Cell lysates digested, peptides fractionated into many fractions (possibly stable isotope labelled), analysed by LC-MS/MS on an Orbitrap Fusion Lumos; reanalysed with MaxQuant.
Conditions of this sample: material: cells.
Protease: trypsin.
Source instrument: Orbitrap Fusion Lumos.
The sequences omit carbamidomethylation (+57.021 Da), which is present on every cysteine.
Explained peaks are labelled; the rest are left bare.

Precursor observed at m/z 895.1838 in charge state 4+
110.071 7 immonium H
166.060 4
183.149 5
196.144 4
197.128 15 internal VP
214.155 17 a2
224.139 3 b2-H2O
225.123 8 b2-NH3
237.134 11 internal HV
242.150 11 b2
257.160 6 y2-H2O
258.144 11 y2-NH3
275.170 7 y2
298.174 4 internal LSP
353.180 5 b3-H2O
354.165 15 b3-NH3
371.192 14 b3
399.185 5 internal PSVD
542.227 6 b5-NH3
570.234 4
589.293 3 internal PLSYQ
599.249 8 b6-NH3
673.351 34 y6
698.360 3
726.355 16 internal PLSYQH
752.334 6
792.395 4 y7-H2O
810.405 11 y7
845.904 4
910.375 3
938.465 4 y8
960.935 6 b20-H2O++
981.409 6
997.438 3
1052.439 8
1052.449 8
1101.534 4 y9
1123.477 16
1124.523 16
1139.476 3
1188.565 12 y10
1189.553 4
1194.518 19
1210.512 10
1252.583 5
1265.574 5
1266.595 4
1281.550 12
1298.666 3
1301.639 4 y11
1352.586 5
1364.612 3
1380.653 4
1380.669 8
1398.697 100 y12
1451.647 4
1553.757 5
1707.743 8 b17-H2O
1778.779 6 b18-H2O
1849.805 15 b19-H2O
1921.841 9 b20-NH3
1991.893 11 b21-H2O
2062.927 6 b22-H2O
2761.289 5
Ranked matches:
  QLEMGGLSPAGDMSHVDAAAAAVPLSYQHPSVDQK: 90%
Chemical formula: C153H241N43O52S2
Backbone bonds with an ion: 10 of 34
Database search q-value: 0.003
Observed mass: 3576.706 Da
Residues whose order the peaks leave open: Q1-L2, M4-V23, P30-D33, Q34-K35